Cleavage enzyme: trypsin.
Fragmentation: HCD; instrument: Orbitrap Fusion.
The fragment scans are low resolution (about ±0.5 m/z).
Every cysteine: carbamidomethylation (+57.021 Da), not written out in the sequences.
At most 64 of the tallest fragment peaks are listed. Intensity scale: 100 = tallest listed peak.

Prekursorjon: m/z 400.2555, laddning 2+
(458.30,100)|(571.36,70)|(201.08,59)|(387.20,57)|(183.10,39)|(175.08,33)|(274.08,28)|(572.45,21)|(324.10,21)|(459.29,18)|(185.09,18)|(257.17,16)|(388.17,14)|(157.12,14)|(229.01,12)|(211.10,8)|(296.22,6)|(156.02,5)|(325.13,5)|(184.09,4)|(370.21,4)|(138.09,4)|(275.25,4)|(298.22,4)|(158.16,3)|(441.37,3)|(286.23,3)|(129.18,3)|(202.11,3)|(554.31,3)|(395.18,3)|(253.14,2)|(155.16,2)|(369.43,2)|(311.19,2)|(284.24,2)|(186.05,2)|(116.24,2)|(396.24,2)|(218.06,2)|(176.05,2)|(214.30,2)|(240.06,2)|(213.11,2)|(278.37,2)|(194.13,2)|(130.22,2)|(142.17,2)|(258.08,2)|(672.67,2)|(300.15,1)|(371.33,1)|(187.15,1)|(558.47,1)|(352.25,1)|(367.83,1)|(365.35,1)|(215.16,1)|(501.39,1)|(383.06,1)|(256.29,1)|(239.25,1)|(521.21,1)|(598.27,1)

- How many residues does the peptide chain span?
  Its length is 7 residues.

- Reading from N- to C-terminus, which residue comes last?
  Arginine (R).

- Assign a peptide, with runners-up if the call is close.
  EVLAIVR 95%

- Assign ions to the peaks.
  - 157.12: y1-H2O
- 175.08: y1
- 201.08: a2
- 211.10: b2-H2O
- 229.01: b2
- 257.17: y2-NH3
- 274.08: y2
- 286.23: y5^2
- 324.10: b3-H2O
- 370.21: y3-NH3
- 371.33: y3-NH3 M+1
- 387.20: y3
- 388.17: y3 M+1
- 395.18: b4-H2O
- 458.30: y4
- 459.29: y4 M+1
- 554.31: y5-NH3
- 571.36: y5
- 572.45: y5 M+1

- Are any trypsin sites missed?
  Count: 0.

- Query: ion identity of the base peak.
  At m/z 458.30 the ion is y4, which denotes the last 4 residues (AIVR), charge 1+.

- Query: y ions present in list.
  y1, y2, y3, y4 and y5.

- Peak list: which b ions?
  b2.